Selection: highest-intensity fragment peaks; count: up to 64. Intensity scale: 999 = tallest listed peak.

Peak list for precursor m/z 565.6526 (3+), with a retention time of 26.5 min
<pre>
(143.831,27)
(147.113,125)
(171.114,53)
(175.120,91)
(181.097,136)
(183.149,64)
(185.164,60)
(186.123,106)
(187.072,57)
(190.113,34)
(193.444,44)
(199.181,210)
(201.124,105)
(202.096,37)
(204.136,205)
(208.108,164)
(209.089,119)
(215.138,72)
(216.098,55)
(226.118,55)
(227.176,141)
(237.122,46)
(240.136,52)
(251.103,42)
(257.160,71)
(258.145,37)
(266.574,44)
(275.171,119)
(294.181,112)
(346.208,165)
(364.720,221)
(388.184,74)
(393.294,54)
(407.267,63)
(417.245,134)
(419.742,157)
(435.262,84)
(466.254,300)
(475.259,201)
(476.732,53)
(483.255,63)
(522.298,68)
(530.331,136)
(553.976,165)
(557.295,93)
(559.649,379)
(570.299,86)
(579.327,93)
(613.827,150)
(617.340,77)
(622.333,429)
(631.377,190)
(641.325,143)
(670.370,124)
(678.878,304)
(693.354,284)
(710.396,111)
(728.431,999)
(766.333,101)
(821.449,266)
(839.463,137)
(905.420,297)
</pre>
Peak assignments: 147.113 -> y1 | 186.123 -> y2-H2O | 199.181 -> internal-IL-CO | 201.124 -> internal-LS | 204.136 -> y2 | 208.108 -> b2-H2O | 209.089 -> b2-NH3 | 215.138 -> internal-TL | 226.118 -> b2 | 227.176 -> internal-IL | 257.160 -> y3-H2O | 258.145 -> y3-NH3 | 275.171 -> y3 | 346.208 -> y4 | 364.720 -> y8(2+) | 388.184 -> internal-SGDK | 417.245 -> y5 | 419.742 -> y9-H2O(2+) | 435.262 -> b4-NH3 | 475.259 -> b9-H2O(2+) | 522.298 -> b5-NH3 | 530.331 -> y6 | 559.649 -> precursor-H2O(3+) | 613.827 -> y13-NH3(2+) | 622.333 -> y13(2+) | 631.377 -> y7 | 670.370 -> y14-NH3(2+) | 678.878 -> y14(2+) | 693.354 -> b7-H2O | 728.431 -> y8 | 821.449 -> b8-H2O | 839.463 -> b8
Peptide call: QPILSGDKQPTLAAAGK
Estimated confidence: high
Molecular formula: C74H127N21O24 | Monoisotopic mass: 1693.9363 Da | Matched intensity: 69% | Bonds covered: 12 of 16 | Observed mass: 1693.936 Da | Stretches of unproven order: Q1-P2, S5-K8

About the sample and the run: Sampled organism(s): Arabidopsis thaliana. Protease used: trypsin. Source instrument: Q Exactive.